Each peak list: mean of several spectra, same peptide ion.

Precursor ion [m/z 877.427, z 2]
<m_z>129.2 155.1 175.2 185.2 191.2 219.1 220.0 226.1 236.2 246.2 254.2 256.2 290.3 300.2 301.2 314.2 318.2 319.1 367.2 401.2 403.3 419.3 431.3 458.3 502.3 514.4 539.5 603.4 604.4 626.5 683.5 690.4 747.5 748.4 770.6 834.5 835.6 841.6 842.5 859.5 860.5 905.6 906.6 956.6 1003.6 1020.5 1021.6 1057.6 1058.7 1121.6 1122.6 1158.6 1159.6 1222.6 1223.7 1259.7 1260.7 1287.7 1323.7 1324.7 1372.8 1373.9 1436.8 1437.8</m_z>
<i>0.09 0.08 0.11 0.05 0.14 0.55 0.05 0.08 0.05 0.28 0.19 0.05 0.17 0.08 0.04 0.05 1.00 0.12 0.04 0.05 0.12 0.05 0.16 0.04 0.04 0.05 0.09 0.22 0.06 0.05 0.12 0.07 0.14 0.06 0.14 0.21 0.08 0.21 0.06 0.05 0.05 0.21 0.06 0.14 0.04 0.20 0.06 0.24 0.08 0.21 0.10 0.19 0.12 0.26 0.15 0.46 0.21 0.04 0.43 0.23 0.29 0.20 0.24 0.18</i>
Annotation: 175.2 y1, 603.4 y5, 690.4 y6, 747.5 y7, 834.5 y8, 905.6 y9, 1020.5 y10, 1121.6 y11, 1222.6 y12, 1323.7 y13, 1436.8 y14, 219.1 b2, 318.2 b3, 431.3 b4, 1003.6 y10-NH3, 300.2 b3-H2O, 514.4 b5-H2O, 191.2 a2, 290.3 a3, 403.3 a4, 604.4 y5 M+1, 748.4 y7 M+1, 835.6 y8 M+1, 906.6 y9 M+1, 1021.6 y10 M+1, 1122.6 y11 M+1, 1223.7 y12 M+1, 1324.7 y13 M+1, 1437.8 y14 M+1
Best candidate: M(+15.99)AVITTTDASGSPLAM(+15.99)R, probability 0.99
Elemental formula: C71H124N20O27S2; Calculated mass: 1752.8386 Da; Intensity explained: 58%; Backbone bonds with an ion: 12 of 16; Order taken from the database: M1-A2, P13-M16

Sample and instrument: Sample origin: Zea mays. Fragmentation was done with HCD. Expect fragment mass errors of up to 0.5 m/z.